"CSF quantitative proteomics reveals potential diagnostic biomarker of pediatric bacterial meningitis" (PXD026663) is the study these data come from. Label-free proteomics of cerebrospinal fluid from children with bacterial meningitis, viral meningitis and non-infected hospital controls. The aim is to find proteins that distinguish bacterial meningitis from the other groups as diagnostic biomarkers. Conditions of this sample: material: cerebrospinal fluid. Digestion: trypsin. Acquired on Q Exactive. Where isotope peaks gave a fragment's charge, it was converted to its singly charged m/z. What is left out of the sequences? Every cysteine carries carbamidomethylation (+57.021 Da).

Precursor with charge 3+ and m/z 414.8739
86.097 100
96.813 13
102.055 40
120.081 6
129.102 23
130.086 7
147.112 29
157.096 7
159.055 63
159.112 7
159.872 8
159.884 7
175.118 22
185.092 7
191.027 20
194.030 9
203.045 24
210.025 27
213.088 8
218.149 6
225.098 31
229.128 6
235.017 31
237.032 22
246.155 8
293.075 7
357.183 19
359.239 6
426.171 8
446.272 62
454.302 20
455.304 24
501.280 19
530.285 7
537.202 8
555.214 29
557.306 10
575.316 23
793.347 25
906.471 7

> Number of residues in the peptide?
A total of 12 residues.

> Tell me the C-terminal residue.
R, that is, arginine.

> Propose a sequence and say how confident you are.
- SHSGGELESLAR - 99%

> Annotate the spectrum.
86.097 [imm L/I], 102.055 [imm E], 175.118 [y_1], 225.098 [b_2], 229.128 [y_2-NH3], 246.155 [y_2], 359.239 [y_3], 426.171 [b_5], 446.272 [y_4], 537.202 [b_6-H2O], 555.214 [b_6], 557.306 [y_5-H2O], 575.316 [y_5]

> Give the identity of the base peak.
What appears at m/z 86.097 is imm L/I, namely the immonium ion of leucine or isoleucine.